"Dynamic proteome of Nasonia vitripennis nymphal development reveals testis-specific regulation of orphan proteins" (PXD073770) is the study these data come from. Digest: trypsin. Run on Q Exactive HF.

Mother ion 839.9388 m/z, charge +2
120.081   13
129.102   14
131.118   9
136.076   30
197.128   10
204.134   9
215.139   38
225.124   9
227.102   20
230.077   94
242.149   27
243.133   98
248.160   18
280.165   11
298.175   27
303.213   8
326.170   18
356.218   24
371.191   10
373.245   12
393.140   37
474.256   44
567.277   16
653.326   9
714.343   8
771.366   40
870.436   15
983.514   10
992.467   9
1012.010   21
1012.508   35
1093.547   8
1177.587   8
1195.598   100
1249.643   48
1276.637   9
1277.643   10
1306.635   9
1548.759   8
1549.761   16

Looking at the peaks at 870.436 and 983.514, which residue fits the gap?
Between the peaks lies a gap of 113.078, matching leucine or isoleucine (L/I), for which the residue mass is 113.084.

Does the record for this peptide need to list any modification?
No, none to report.

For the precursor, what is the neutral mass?
1677.863 Da, the result of (m/z minus 1.00728) times 2.

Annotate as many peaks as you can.
imm F = 120.081, y1-H2O = 129.102, y2 = 204.134, a2 = 215.139, b2-H2O = 225.124, internal LQ = 242.149, b2 = 243.133, internal PDL = 326.170, b3 = 356.218, internal ELQ = 371.191, y5 = 567.277, y12-H2O^2+ = 653.326, y6 = 714.343, y7 = 771.366, y8 = 870.436, y9 = 983.514, y11-H2O = 1177.587, y11 = 1195.598, y12-NH3 = 1306.635, y14-NH3 = 1548.759

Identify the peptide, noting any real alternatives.
IELQPDLVGFTFDGK, 99%

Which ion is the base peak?
m/z: 1195.598 | Ion: y11 | Description: the last 11 residues (PDLVGFTFDGK), charge 1+